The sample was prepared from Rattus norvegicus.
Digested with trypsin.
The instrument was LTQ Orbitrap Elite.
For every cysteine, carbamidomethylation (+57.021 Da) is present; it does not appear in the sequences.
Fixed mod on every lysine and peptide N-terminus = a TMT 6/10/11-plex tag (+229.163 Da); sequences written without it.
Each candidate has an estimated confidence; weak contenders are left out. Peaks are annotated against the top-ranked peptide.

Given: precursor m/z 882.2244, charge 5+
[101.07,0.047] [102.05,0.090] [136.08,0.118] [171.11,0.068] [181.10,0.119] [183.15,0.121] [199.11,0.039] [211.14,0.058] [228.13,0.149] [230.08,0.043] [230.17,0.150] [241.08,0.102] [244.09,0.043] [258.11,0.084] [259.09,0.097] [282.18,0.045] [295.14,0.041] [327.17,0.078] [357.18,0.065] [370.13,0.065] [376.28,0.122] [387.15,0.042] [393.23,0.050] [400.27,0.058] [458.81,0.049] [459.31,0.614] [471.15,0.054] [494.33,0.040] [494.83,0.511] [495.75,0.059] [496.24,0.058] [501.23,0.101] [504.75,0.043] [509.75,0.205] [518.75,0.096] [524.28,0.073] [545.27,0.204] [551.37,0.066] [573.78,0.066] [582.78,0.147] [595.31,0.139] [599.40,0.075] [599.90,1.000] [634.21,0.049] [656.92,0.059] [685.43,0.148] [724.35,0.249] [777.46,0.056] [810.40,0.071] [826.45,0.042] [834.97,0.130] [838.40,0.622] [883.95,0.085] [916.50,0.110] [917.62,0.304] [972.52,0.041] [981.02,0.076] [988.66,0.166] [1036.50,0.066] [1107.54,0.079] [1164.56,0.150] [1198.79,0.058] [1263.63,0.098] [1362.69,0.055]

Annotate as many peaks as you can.
ion	m/z
y1 +K	376.28
y4 +PSK	917.62
y4 2+	459.31
y5 +A	988.66
y5 2+	494.83
y6 2+ +I	551.37
y7 +P	1198.79
y7 2+	599.90
y7 3+	400.27
y8 2+ +N	656.92
y9 2+ +G	685.43
y11 2+ +S(+79.97)D	826.45
y12 2+ +D	883.95
b1 +Y	393.23
b2 +M	524.28
b3 +A	595.31
b4 +E	724.35
b5 +N	838.40
b7 +PT	1036.50
b8 +A	1107.54
b9 +G	1164.56
b10 +V	1263.63
b11 +V	1362.69
y11-H3PO4 2+	777.46
y12-H3PO4 2+	834.97
y13-H3PO4 2+	916.50
y14-H3PO4 2+	981.02
a5	810.40
internal-PT-CO	171.11
internal-PT-H2O	181.10
internal-PI-CO	183.15
internal-PT	199.11
internal-PI	211.14
internal-VQ	228.13
internal-DN	230.08
internal-EE-H2O	241.08
internal-EN	244.09
internal-QE	258.11
internal-EE	259.09
internal-PIA	282.18
internal-PTAG	327.17
internal-VQE	357.18
internal-QEE	387.15
Q immonium	101.07
E immonium	102.05
Y immonium	136.08
cleaved tag	230.17

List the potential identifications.
1. YMAENPTAGVVQEEEEDNLEYDS(+79.97)DGNPIAPSKK (99%)

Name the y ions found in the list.
y1, y4, y5, y6, y7, y8, y9, y11 and y12.